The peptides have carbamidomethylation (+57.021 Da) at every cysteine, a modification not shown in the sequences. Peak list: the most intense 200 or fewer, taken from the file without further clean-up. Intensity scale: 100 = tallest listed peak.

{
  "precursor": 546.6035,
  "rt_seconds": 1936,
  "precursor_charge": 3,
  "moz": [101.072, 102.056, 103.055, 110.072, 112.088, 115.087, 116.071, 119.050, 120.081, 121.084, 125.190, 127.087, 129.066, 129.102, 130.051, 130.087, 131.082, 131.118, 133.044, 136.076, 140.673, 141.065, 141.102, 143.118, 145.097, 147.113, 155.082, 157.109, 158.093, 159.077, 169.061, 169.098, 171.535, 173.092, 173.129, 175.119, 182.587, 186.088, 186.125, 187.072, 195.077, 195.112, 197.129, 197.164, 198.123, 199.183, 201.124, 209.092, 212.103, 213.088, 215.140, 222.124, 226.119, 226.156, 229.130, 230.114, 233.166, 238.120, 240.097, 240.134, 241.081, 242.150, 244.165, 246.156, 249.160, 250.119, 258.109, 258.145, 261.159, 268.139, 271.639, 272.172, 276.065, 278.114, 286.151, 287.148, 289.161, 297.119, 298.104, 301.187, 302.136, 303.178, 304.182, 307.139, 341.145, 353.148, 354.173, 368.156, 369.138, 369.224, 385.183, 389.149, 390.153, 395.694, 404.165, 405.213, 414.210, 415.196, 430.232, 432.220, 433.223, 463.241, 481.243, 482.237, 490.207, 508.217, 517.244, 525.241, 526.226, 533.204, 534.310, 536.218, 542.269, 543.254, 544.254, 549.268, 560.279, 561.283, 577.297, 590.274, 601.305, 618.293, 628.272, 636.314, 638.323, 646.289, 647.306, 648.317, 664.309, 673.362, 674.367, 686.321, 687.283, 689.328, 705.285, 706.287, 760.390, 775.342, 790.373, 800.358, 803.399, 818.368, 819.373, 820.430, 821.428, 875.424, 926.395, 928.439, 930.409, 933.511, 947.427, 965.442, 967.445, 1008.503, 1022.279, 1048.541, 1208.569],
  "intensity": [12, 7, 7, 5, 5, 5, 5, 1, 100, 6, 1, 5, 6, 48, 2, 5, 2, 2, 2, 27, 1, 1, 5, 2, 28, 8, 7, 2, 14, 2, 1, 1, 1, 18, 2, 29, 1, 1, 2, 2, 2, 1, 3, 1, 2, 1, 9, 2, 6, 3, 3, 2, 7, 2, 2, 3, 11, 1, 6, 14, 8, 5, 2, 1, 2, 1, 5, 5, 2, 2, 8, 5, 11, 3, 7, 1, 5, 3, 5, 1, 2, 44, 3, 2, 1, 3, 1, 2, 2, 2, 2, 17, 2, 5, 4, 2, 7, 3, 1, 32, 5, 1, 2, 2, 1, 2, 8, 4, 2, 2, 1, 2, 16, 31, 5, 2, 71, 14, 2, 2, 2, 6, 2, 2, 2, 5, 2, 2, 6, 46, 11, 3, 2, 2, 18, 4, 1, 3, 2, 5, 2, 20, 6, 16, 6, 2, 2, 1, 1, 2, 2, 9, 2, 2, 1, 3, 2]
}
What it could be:
  TAEKCDLFIQEGAR 0.99
Molecular formula: C69H112N20O24S
Theoretical neutral mass: 1636.7879 Da
Mass error: +0.5 ppm
Explained intensity: 70%
Bonds covered: 12 of 13
Species: Homo sapiens
Precursor neutral mass: 1636.789 Da
Residues whose order the peaks leave open: T1-A2
Assignments: 101.072 -> imm. Q, 102.056 -> imm. E, 112.088 -> imm. R-NH3, 120.081 -> imm. F, 121.084 -> imm. F isotope, 129.066 -> internal-GA, 133.044 -> imm. C(cam), 145.097 -> a2, 155.082 -> b2-H2O, 157.109 -> y1-H2O, 158.093 -> y1-NH3, 159.077 -> internal-EG-CO, 169.061 -> internal-EG-H2O, 173.092 -> b2, 175.119 -> y1, 187.072 -> internal-EG, 229.130 -> y2-NH3, 230.114 -> internal-QE-CO, 233.166 -> internal-LF-CO, 240.097 -> internal-QE-H2O, 240.134 -> internal-EK-H2O, 242.150 -> internal-IQ, 246.156 -> y2, 258.109 -> internal-QE, 258.145 -> internal-EK, 261.159 -> internal-LF, 271.639 -> y5-H2O++, 276.065 -> internal-CD, 286.151 -> y3-NH3, 302.136 -> b3, 303.178 -> y3, 304.182 -> y3 isotope, 353.148 -> b6++, 389.149 -> internal-CDL, 390.153 -> internal-CDL isotope, 414.210 -> y4-H2O, 415.196 -> y4-NH3, 430.232 -> b4, 432.220 -> y4, 433.223 -> y4 isotope, 517.244 -> internal-KCDL, 533.204 -> internal-EKCD, 536.218 -> internal-CDLF, 542.269 -> y5-H2O, 543.254 -> y5-NH3, 544.254 -> y5-NH3 isotope, 560.279 -> y5, 561.283 -> y5 isotope, 673.362 -> y6, 674.367 -> y6 isotope, 687.283 -> b6-H2O, 705.285 -> b6, 706.287 -> b6 isotope, 790.373 -> a7, 800.358 -> b7-H2O, 803.399 -> y7-NH3, 818.368 -> b7, 819.373 -> b7 isotope, 820.430 -> y7, 821.428 -> y7 isotope, 933.511 -> y8, 947.427 -> b8-H2O, 965.442 -> b8, 1048.541 -> y9, 1208.569 -> y10

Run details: Source species: Homo sapiens. Peptides were generated by digestion with trypsin. Fragmentation type: HCD.